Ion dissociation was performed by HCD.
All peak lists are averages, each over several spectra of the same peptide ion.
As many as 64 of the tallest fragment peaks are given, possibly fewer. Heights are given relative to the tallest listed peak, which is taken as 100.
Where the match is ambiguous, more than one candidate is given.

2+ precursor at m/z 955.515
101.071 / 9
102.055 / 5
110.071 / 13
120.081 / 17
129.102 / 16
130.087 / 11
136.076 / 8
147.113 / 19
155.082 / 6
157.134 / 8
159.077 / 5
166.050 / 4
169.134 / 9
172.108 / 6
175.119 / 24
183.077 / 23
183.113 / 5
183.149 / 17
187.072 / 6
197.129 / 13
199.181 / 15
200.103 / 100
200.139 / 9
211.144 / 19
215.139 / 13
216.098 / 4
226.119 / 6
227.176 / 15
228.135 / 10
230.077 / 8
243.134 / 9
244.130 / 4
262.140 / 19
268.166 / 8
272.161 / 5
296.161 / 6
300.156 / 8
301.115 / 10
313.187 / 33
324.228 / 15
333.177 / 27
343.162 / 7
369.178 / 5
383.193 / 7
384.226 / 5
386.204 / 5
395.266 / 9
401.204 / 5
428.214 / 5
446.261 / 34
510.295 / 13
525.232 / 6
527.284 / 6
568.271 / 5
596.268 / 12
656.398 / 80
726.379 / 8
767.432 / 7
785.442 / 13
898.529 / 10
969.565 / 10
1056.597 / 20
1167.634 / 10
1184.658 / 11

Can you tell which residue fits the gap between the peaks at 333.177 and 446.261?
For a gap of 113.084, the match is leucine or isoleucine (L/I), with residue mass 113.084.

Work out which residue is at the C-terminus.
Lysine, symbol K.

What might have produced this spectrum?
  AQLADNLQSALEPILADK (prob. 0.99)

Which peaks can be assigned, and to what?
101.071: Q immonium, 102.055: E immonium, 129.102: y1-H2O, 130.087: y1-NH3, 147.113: y1, 159.077: SA internal, 172.108: a2, 183.077: b2-NH3, 183.149: PI-CO internal, 187.072: AD internal, 199.181: IL-CO internal, 200.103: b2, 200.139: NL-CO internal, 211.144: PI internal, 215.139: LE-CO internal, 216.098: QS internal, 227.176: IL internal, 228.135: NL internal, 230.077: DN internal, 243.134: LE internal, 244.130: y2-H2O, 262.140: y2, 272.161: SAL internal, 296.161: b3-NH3, 300.156: LAD internal, 301.115: ADN internal, 313.187: b3, 324.228: PIL internal, 333.177: y3, 343.162: DNL internal, 384.226: b4, 395.266: PILA internal, 401.204: SALE internal, 428.214: QLAD internal, 446.261: y4, 510.295: PILAD internal, 596.268: b6-NH3, 656.398: y6, 726.379: b7, 767.432: y7-H2O, 785.442: y7, 898.529: y8, 969.565: y9, 1056.597: y10, 1167.634: y11-NH3, 1184.658: y11

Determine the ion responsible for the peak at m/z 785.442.
The ion y7 accounts for m/z 785.442: the last 7 residues (EPILADK), charge 1+.